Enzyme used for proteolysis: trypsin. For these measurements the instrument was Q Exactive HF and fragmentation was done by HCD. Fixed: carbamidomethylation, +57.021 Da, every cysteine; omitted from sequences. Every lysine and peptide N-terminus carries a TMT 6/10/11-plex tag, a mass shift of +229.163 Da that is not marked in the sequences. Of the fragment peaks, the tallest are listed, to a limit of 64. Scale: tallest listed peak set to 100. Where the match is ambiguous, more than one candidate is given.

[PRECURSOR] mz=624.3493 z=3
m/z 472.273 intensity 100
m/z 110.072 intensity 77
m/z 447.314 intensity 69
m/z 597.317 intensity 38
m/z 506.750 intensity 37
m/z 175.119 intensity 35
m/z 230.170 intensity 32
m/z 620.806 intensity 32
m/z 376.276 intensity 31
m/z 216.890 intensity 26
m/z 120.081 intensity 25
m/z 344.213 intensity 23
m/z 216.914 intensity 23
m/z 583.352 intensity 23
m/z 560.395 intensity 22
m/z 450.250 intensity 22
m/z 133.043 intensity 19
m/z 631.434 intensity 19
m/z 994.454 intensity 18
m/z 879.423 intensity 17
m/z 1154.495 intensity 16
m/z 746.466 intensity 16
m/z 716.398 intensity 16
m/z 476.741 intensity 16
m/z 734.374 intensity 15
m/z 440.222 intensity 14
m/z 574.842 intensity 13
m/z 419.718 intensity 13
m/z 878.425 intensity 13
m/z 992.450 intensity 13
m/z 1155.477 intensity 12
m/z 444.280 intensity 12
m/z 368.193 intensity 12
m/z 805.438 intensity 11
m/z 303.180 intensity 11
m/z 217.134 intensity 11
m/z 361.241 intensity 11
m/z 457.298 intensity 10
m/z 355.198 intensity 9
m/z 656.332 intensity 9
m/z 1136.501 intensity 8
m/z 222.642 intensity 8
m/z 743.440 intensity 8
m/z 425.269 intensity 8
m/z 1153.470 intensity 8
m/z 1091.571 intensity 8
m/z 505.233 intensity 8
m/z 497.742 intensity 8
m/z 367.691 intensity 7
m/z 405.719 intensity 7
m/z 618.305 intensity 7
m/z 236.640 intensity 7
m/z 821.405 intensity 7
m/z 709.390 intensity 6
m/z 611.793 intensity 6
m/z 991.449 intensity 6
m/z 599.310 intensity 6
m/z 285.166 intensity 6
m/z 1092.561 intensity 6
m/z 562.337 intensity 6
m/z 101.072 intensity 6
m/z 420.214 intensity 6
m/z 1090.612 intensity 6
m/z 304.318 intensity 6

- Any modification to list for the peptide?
  Nope.

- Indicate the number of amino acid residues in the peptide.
  Length: 13 residues.

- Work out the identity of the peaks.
  * 376.28 = y1
* 447.31 = y2
* 560.40 = y3
* 631.43 = y4
* 746.47 = y5
* 344.21 = b1
* 457.30 = b2
* 709.39 = b4
* 355.20 = b4++
* 405.72 = b5++
* 506.75 = b7++
* 620.81 = b9++
* 656.33 = b10++
* 497.74 = b7-H2O++
* 611.79 = b9-H2O++
* 110.07 = H immonium
* 230.17 = cleaved tag

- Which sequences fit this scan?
  NIHDTSDLDAIAK, probability 99%
Probably mixed in: NQPFCDGSHFFQR, charge 3, m/z 623.63; its peaks: y1 175.12, y2 303.18, y3 450.25, b2 472.27, y4 597.32, b4 716.40, y5 734.37, y6 821.41, y7 878.43, b6 991.45